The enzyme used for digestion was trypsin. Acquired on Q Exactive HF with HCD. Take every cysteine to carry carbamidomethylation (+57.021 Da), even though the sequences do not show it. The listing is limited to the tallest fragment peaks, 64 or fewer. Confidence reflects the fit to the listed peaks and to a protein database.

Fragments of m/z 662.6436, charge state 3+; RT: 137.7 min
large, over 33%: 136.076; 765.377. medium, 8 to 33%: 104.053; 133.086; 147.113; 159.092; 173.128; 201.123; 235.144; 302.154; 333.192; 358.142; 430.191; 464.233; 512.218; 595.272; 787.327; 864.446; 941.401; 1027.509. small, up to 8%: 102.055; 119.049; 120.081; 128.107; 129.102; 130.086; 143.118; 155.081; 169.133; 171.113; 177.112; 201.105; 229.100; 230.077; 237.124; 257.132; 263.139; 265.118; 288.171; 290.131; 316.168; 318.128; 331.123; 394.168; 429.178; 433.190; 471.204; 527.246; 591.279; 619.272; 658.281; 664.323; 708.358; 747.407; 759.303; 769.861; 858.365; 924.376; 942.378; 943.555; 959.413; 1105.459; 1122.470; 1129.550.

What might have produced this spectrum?
1) VTNDPMEATYVGIMMWK	firm, 99%

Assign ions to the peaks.
immonium E (102.06), immonium M (104.05), y1-H2O (129.10), y1-NH3 (130.09), immonium Y (136.08), int GI-CO (143.12), y1 (147.11), immonium W (159.09), int GI (171.11), a2 (173.13), int PM-CO (201.11), b2 (201.12), int PM (229.10), int ND (230.08), int YV-CO (235.14), int TY-CO (237.12), int YV (263.14), int TY (265.12), int MW-CO (290.13), int GIM (302.15), y2-NH3 (316.17), int MW (318.13), int TND (331.12), y2 (333.19), int PME (358.14), int PMEA (429.18), b4 (430.19), int GIMM (433.19), y3 (464.23), b5 (527.25), y4 (595.27), b6 (658.28), y5 (708.36), y6 (765.38), y13-H2O++ (769.86), b7 (787.33), b8 (858.37), y7 (864.45), b9-H2O (941.40), b9-NH3 (942.38), b9 (959.41), y8 (1027.51), b10-NH3 (1105.46), b10 (1122.47)